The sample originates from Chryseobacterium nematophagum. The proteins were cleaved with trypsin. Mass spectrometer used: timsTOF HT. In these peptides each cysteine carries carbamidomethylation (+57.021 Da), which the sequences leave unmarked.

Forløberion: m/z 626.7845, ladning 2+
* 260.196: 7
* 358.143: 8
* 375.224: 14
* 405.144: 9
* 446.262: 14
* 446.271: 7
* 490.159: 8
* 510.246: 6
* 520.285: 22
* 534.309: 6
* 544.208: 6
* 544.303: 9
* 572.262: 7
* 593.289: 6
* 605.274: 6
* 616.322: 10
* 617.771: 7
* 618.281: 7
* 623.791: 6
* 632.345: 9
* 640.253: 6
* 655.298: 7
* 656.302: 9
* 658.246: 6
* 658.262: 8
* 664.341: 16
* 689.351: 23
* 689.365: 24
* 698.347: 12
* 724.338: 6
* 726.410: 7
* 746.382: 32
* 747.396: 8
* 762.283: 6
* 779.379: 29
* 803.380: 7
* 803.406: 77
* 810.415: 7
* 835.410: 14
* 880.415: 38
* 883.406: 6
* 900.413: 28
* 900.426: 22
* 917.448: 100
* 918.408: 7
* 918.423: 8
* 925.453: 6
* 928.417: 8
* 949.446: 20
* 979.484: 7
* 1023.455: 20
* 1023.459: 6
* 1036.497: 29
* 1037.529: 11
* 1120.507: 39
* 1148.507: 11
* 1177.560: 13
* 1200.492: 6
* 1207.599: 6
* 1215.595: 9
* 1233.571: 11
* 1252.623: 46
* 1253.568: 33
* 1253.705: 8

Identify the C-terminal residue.
Lysine (K).

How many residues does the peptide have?
Length: 12 residues.

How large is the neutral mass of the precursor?
1251.554 Da. Working: subtract the proton mass 1.00728 from the m/z, then multiply by 2.

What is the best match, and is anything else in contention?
{"DGYNGGGWADLK": 0.99}

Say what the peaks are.
ion	m/z
y2	260.20
y3	375.22
y4	446.26
b5-NH3	490.16
prec-H2O^2	617.77
y5	632.35
y6	689.37
y7	746.38
y8	803.41
y9-NH3	900.43
y9	917.45
y11-NH3	1120.51

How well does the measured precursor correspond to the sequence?
Compared with the calculated m/z (626.7833), the error amounts to +1.9 ppm.

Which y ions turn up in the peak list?
y2, y3, y4, y5, y6, y7, y8 and y9.